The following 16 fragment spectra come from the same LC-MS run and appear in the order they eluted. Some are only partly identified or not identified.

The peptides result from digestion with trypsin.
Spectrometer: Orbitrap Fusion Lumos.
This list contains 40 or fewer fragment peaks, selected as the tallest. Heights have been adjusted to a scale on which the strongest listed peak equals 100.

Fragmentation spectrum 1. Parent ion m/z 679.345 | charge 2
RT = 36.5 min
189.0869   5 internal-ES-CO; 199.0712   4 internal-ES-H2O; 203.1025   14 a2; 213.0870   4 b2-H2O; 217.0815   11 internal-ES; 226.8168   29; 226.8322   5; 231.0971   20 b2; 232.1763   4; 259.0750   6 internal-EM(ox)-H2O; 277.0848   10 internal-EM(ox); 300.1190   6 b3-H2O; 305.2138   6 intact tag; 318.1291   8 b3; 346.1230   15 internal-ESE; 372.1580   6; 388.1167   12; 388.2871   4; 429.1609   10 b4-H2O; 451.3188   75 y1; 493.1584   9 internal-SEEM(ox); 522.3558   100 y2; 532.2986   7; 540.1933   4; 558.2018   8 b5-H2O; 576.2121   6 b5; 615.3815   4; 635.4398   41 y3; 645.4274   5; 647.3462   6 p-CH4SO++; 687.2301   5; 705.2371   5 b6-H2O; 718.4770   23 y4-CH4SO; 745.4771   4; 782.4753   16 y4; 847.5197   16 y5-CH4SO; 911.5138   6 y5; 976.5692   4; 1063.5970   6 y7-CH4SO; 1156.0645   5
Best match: TESEEM(ox)LAK(tmtpro)
Chance of being right: 99%

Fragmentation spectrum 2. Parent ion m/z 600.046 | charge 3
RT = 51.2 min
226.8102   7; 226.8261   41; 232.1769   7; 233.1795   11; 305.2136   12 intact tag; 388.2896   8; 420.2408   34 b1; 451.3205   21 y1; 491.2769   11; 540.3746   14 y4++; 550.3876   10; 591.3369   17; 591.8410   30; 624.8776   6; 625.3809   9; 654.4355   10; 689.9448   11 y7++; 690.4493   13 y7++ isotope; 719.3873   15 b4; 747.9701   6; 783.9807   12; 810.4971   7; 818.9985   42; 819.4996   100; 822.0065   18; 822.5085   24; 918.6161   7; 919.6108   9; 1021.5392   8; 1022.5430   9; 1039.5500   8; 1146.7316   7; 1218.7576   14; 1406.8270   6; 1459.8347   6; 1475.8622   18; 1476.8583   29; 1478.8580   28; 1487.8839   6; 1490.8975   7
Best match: (tmtpro)-N(deam)GIEPVK(tmtpro)K(tmtpro)
Chance of being right: 40%
Next best: (tmtpro)-GEPIK(tmtpro)DVK(tmtpro) [10%]
The evidence is split between these peptides.

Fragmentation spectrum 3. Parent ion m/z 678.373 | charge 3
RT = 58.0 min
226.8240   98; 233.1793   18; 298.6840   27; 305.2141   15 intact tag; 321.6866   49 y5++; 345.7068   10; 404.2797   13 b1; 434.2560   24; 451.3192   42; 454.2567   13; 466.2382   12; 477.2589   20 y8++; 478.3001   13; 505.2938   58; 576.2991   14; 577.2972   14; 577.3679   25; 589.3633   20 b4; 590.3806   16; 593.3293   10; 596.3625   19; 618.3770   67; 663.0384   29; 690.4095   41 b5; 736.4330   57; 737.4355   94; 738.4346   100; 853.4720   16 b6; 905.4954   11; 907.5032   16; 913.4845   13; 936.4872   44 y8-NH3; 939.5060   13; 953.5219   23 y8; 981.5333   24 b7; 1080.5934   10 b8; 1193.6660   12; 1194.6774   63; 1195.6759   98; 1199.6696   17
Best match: (tmtpro)-VGGATYQVPVDVRPS(fo)R
Chance of being right: 35%

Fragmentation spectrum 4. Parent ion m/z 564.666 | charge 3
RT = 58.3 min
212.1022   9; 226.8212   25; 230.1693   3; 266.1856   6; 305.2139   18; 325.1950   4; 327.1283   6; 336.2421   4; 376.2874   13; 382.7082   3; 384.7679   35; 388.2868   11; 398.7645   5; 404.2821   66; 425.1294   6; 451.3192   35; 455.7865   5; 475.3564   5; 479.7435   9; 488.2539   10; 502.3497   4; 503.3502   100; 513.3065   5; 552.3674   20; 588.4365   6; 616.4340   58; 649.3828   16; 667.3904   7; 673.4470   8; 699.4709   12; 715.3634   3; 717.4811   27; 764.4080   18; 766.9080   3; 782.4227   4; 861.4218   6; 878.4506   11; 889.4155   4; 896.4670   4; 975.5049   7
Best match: no peptide assigned

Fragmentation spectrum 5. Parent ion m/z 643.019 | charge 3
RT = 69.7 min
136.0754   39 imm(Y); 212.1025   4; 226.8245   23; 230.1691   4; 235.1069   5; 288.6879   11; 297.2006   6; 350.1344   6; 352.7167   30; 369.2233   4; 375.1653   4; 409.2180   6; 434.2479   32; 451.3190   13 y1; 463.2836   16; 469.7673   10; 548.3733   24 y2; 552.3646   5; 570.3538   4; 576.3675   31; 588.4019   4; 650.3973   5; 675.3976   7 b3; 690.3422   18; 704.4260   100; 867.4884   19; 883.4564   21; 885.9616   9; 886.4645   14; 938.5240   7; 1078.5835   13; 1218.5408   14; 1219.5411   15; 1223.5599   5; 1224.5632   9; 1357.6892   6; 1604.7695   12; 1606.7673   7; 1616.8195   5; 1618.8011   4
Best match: (tmtpro)-LEQYYQIDPK(tmtpro) + a sodium ion in place of a proton (+21.982 Da) (site open)
Chance of being right: 40%

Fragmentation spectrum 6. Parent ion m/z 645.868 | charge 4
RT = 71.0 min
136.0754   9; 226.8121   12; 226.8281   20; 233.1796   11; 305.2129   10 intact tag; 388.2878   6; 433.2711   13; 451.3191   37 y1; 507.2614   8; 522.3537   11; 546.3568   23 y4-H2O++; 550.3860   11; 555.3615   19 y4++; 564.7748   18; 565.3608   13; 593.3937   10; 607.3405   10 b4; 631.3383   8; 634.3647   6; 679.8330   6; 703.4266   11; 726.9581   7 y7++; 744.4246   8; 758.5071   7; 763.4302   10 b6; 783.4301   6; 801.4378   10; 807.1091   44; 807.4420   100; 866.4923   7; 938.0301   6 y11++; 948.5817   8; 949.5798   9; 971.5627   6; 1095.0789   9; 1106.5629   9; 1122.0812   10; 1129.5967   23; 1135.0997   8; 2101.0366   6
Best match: (tmtpro)-SGASVGIDDMVIPEK(tmtpro)K(tmtpro) plus a sodium ion in place of a proton (+21.982 Da), site not determined
Chance of being right: 40%

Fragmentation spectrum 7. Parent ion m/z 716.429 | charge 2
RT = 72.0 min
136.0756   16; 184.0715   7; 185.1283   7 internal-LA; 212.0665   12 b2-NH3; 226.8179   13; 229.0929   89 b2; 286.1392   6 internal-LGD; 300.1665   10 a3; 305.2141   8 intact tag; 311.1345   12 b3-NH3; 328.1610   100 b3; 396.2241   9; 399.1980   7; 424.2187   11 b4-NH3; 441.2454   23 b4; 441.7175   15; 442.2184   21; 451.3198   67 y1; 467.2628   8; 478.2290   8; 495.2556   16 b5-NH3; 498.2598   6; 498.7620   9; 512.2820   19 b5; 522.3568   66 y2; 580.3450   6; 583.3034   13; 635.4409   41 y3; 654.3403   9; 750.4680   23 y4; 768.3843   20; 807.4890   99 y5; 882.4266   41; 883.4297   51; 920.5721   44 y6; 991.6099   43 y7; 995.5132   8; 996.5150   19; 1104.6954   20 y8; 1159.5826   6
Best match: NNVLALGDLAK(tmtpro)
Chance of being right: 99%

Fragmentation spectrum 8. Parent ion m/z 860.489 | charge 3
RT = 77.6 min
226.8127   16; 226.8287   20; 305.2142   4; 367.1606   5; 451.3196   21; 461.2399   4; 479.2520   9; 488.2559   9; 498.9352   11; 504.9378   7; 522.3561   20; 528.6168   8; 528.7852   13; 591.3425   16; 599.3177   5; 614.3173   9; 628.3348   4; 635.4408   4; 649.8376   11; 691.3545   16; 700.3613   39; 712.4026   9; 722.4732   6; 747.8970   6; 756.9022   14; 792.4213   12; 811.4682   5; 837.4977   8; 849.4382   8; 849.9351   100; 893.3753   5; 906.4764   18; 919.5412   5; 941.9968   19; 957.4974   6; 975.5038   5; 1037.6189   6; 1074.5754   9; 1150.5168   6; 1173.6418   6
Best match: unassigned

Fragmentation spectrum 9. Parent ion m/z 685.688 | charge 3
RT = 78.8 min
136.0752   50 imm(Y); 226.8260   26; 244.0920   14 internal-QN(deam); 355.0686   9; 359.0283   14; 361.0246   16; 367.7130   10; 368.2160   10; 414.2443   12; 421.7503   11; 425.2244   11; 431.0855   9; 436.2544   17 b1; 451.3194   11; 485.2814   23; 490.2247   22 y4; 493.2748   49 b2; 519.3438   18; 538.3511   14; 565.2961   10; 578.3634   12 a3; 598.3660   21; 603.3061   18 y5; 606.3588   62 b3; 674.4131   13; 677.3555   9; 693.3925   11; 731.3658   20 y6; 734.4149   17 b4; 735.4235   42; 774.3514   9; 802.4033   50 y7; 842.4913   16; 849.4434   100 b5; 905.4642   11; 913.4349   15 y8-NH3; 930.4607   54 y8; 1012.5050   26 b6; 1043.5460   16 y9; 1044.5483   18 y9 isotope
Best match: (tmtpro)-MGLQN(deam)YLQAQIREEG
Chance of being right: 99%

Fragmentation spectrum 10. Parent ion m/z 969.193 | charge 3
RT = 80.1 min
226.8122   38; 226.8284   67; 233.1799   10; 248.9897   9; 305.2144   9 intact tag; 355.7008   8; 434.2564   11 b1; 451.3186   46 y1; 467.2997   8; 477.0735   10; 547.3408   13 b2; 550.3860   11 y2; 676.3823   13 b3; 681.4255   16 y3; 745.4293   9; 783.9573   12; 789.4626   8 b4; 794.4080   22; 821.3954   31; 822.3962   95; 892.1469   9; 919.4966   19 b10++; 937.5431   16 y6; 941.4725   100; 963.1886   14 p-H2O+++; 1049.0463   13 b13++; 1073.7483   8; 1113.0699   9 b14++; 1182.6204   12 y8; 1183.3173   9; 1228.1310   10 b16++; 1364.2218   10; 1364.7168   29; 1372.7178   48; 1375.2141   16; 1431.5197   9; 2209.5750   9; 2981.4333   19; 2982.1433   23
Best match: (tmtpro)-EIELEN(-nh3)K(tmtpro)FENMGAQMVK(tmtpro)
Chance of being right: 60%
Next best: (tmtpro)-EIELENK(tmtpro)FEN(-nh3)MGAQMVK(tmtpro) [10%]
The peaks do not settle the modification site.

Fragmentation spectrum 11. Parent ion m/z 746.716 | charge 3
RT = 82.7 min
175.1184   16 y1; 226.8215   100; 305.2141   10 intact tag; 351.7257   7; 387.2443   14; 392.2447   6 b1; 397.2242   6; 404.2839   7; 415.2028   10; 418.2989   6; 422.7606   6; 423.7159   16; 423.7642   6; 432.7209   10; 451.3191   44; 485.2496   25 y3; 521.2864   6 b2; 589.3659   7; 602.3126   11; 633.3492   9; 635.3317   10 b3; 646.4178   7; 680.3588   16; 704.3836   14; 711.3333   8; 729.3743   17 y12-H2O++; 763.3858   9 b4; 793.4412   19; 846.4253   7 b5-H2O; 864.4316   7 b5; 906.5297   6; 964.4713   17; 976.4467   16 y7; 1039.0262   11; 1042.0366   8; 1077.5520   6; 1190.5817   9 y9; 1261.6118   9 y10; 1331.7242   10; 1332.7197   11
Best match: (tmtpro)-SENQTLATITFQN(deam)YFR
Chance of being right: 80%
Next best: (tmtpro)-SENQTLATITFQ(deam)NYFR [20%]
The peaks do not settle the modification site.
From protein: Protein translocase subunit SecA (secA, Q6MR29)

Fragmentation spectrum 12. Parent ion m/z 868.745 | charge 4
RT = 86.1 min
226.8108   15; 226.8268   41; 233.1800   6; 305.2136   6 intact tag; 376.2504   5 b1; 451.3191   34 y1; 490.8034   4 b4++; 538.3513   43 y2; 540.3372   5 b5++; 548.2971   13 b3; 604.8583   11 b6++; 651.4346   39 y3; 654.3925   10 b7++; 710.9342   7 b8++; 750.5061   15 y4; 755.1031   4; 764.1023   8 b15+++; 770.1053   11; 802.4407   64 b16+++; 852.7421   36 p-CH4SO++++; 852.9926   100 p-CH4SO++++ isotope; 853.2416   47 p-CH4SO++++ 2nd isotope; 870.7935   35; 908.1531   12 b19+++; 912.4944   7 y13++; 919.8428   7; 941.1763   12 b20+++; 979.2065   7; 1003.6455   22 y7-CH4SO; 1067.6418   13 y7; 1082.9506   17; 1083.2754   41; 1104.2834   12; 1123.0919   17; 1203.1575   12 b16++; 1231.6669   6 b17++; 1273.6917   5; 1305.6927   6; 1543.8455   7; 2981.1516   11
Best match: (tmtpro)-AGDK(tmtpro)VEVLIDRIENEN(deam)GM(ox)IVLSK(tmtpro)
Chance of being right: 90%
Next best: (tmtpro)-AGDK(tmtpro)VEVLIDRIEN(deam)ENGM(ox)IVLSK(tmtpro) [10%]
The peaks do not settle the modification site.
From protein: Small ribosomal subunit protein bS1 (rpsA, Q6MP05)

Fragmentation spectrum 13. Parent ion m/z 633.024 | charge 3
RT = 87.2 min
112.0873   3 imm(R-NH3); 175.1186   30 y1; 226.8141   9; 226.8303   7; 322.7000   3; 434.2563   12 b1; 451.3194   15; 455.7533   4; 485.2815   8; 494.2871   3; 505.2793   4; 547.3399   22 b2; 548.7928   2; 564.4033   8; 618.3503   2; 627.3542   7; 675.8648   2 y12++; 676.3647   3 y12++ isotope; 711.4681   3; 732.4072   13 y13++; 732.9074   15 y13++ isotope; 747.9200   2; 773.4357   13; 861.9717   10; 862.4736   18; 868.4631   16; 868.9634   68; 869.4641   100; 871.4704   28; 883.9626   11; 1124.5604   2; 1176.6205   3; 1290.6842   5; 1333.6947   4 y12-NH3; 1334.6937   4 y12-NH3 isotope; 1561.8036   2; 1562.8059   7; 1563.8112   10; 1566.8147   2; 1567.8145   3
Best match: (tmtpro)-ELPLTESLALTIDR plus a sodium ion in place of a proton (+21.982 Da), site not determined
Chance of being right: 40%

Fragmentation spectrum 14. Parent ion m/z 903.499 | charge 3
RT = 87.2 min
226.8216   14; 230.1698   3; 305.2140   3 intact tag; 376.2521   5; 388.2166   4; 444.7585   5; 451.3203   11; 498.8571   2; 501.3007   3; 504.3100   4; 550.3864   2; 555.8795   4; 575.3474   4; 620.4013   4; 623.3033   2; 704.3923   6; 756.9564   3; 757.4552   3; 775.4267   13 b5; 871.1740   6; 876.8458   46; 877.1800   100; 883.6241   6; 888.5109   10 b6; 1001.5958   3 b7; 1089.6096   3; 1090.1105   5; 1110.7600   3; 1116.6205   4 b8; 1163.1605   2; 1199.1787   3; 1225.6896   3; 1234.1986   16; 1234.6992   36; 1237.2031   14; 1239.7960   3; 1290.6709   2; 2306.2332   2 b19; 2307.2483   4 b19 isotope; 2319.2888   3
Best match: (tmtpro)-DAGNIIIDDDDISLLPLHARAR via the M+1 peak
Chance of being right: 60%

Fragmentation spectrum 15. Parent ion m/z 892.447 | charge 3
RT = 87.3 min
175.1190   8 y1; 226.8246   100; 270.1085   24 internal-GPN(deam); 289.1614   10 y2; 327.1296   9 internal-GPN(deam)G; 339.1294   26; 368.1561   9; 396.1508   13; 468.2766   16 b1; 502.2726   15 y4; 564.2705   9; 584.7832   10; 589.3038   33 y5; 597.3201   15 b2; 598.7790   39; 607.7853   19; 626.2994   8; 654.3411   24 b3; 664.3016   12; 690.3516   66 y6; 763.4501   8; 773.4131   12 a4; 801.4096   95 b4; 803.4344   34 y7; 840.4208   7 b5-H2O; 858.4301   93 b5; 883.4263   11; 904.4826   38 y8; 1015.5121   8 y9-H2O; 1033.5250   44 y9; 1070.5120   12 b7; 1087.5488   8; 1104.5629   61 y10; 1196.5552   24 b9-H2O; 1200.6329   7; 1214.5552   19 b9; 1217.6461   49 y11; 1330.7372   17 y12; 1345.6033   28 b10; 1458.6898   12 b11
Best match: (tmtpro)-YEGFGPN(deam)GSMIIAETLTSNVNR
Chance of being right: 95%

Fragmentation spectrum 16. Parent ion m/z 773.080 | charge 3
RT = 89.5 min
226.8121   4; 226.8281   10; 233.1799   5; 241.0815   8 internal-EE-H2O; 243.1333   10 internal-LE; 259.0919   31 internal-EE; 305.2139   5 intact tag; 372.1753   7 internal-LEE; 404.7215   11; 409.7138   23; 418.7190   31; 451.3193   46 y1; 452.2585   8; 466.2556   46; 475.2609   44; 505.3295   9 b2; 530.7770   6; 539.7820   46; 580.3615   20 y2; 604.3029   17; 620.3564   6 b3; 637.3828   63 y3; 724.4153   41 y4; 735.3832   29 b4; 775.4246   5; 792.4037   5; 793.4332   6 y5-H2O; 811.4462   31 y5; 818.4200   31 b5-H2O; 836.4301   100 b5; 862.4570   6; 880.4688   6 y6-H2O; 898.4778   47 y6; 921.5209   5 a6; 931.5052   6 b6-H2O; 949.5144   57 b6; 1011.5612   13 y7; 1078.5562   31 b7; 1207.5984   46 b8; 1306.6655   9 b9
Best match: (tmtpro)-SLS(fo)DTLEEVLSSSGEK(tmtpro)
Chance of being right: 80%
Next best: (tmtpro)-S(fo)LSDTLEEVLSSSGEK(tmtpro) [10%]
The peaks do not settle the modification site.